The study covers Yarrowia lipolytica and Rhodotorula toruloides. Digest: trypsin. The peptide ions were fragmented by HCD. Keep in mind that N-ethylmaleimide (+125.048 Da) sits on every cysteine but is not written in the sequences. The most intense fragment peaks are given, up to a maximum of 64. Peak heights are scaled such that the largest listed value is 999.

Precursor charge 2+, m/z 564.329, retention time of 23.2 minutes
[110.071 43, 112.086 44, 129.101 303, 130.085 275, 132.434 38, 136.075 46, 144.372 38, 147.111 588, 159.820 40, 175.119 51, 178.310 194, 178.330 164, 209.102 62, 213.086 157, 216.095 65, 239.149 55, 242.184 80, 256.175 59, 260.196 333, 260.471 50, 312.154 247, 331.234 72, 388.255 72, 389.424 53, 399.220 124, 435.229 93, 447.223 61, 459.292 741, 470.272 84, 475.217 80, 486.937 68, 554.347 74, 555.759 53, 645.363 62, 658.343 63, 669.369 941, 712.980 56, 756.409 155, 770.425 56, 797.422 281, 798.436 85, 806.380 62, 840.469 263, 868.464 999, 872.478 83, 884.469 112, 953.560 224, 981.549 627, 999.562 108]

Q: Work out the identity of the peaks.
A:
y1 +K: 147.111
y2 +L: 260.196
y3 +A: 331.234
y4 +G: 388.255
y5 +A: 459.292
y7 +AD: 645.363
y9 +QV: 872.478
b2 +VR: 256.175
b5 +QVA: 554.347
b6 +D: 669.369
b8 +AG: 797.422
b8^2+: 399.220
b9 +A: 868.464
b10 +L: 981.549
y1-18: 129.101
y1-17: 130.085
y2-18: 242.184
b2-17: 239.149
a9: 840.469
imm(R-17): 112.086

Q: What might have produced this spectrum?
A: VRQVADAGALK (prob. 99%)

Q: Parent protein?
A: BY PROTMAP: gi|472585976|gb|EMS23518.1| NADPH:quinone reductase Zn-dependent oxidoreductase [Rhodosporidium toruloides NP11] gi|647395625|emb|CDR37196.1| RHTO0S02e11848g1_1 [Rhodosporidium toruloides] (FGENESH: predicted gene_5.171, A0A0K3CDY3, Rhodotorula toruloides), residues 1316 to 1326.